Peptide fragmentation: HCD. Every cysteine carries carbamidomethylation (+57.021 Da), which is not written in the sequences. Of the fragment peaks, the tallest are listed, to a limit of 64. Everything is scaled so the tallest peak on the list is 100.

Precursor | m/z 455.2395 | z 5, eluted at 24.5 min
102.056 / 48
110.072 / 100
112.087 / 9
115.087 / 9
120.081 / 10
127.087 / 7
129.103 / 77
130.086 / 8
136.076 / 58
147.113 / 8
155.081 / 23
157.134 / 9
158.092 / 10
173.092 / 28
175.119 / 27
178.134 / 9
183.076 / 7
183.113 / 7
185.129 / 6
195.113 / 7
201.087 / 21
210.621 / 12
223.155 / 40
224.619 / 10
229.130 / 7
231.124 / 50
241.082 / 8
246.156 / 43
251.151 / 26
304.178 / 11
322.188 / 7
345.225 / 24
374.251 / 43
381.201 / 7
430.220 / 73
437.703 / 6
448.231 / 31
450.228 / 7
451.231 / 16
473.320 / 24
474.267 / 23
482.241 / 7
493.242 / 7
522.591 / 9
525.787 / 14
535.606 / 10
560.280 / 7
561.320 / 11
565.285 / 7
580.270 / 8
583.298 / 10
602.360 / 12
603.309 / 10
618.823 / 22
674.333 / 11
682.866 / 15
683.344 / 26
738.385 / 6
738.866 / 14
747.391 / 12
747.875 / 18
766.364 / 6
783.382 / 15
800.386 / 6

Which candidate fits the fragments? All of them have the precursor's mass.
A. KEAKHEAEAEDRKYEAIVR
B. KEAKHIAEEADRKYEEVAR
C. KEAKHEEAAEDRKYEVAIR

Answer: B

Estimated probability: 99%
Fragment ions: 102.056 is imm(E); 110.072 is imm(H); 112.087 is imm(R-NH3); 136.076 is imm(Y); 158.092 is y1-NH3; 175.119 is y1; 229.130 is y2-NH3; 246.156 is y2; 322.188 is int HIA; 345.225 is y3; 451.231 is int HIAE; 474.267 is y4; 522.591 is y13^3; 525.787 is y8^2; 560.280 is y14^3; 583.298 is y9^2; 603.309 is y5; 618.823 is y10^2; 674.333 is y11-H2O^2; 683.344 is y11^2; 738.866 is y12-H2O^2; 747.875 is y12^2; 766.364 is y6; 783.382 is y13^2